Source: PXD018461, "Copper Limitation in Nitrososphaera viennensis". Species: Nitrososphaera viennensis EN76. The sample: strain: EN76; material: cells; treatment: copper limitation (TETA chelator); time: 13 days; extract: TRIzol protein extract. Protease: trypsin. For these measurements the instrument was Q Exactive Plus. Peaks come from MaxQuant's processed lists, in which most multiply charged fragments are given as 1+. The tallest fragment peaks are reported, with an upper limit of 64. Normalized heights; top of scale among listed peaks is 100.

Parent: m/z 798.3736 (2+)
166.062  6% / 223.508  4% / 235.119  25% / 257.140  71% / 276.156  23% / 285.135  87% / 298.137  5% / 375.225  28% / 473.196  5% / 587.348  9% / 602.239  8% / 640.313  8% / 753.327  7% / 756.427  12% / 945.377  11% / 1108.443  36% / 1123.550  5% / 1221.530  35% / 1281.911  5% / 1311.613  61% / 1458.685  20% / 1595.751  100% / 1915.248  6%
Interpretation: HFGMEVDEYIVEK (99%)
Modifications: none
Chemical formula: C72H106N16O23S
Theoretical neutral mass: 1594.7337 Da
Precursor mass error: -0.7 ppm
Intensity explained: 85%
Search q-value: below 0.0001
Protein's organism: Nitrososphaera viennensis
Precursor neutral mass: 1594.733 Da
What each peak is: 257.140 -> a2, 276.156 -> y2, 285.135 -> b2, 375.225 -> y3, 473.196 -> b4, 602.239 -> b5, 945.377 -> b8, 1108.443 -> b9, 1123.550 -> y9, 1221.530 -> b10, 1311.613 -> y11, 1458.685 -> y12, 1595.751 -> prec